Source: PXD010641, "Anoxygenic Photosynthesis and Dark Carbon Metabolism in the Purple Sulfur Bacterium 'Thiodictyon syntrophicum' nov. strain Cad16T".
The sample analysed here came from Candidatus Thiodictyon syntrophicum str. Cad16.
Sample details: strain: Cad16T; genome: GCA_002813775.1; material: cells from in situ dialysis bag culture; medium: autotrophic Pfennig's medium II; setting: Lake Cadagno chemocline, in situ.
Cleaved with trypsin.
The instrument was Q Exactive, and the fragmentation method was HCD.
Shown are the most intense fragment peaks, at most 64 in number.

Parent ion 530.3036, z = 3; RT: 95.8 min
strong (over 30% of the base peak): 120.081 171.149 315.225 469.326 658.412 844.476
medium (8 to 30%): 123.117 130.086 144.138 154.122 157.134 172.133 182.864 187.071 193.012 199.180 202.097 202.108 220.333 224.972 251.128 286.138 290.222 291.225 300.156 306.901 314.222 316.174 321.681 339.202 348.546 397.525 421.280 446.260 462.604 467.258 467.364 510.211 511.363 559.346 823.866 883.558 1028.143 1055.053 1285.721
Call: QLAATFIGEVLDLAK, probable
Chemical formula: C73H121N17O22; Theoretical neutral mass: 1587.8872 Da; Error: +1.1 ppm; Matched intensity: 28%; From protein: Uncharacterized protein (THSYN_18870, A0A2K8UB85); Position in protein: 24-38; Species: Candidatus Thiodictyon; Order taken from the database: Q1-I7, G8-E9, D12-K15
Fragment matches:
120.081: F immonium
130.086: y1-NH3
286.138: GEV internal
300.156: IGE internal
446.260: y4
467.258: b5-H2O
559.346: y5
658.412: y6
844.476: y8